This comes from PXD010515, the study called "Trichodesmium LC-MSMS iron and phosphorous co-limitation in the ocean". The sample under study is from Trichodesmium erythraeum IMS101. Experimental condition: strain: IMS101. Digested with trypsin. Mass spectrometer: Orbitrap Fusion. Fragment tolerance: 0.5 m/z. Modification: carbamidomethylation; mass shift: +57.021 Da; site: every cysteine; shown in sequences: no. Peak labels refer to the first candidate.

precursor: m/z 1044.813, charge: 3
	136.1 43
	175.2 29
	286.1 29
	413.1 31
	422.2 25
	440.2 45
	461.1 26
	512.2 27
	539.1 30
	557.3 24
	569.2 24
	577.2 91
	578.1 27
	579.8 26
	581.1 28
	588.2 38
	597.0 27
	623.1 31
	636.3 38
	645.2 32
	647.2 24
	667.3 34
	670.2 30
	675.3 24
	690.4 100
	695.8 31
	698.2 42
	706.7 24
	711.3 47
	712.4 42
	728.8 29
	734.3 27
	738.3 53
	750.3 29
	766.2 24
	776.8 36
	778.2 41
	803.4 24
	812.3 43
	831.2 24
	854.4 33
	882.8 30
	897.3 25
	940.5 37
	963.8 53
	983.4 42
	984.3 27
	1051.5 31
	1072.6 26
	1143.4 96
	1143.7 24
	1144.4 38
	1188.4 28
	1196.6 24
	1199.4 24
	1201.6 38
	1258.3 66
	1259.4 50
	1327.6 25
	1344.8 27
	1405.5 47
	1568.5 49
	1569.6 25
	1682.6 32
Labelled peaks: y_1 (175.2); y_6 (711.3); y_7 (812.3); y_9 (983.4); y_10 (1143.4); y_11 (1258.3); y_12 (1405.5); y_13 (1568.5); b_4 (440.2); b_5 (577.2); b_6 (690.4); b_10 (1201.6); b_11 2+ (645.2); b_4-H2O (422.2); imm. Y (136.1); b_5 13C (578.1); y_9 13C (984.3); y_11 13C (1259.4); y_13 13C (1569.6)
Candidate: VINIHLPWNNSYIYFDCGNTGNSYDR (confidence 0.99)
Modified residues: only the fixed ones
Molecular formula: C140H198N38O43S
Monoisotopic mass: 3131.4196 Da
Neutral mass: 3131.417 Da